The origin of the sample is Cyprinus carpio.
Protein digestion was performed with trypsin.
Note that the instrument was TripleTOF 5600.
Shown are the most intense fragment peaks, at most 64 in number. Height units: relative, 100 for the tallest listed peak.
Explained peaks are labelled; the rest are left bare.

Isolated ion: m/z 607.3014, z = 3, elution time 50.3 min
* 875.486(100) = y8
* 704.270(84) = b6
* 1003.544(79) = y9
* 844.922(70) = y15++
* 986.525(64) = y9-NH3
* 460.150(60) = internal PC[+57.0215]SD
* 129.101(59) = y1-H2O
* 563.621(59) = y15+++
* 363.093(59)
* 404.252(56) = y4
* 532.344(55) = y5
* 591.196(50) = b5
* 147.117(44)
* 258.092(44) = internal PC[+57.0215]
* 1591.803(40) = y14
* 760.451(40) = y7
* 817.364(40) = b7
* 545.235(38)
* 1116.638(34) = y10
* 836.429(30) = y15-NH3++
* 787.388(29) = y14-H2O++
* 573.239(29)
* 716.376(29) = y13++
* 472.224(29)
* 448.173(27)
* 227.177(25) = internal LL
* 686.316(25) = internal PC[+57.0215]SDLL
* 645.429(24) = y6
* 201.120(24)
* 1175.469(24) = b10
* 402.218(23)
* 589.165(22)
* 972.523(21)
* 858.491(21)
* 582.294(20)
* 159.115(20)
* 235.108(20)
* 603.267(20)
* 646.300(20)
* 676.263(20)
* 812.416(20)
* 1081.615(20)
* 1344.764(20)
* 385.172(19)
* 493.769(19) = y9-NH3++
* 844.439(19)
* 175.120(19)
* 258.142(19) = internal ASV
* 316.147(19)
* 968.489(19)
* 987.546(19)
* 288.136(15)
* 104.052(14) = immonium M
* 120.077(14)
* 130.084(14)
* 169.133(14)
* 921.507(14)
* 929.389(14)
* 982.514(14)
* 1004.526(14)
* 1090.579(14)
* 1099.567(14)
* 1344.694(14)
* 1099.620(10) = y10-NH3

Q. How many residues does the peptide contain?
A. Length: 16 residues.

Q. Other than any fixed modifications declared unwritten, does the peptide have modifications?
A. Yes, it has carbamidomethylation on C3.

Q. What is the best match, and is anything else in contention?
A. MPC[+57.0215]SDLLQDDLKASVK (high, 99%)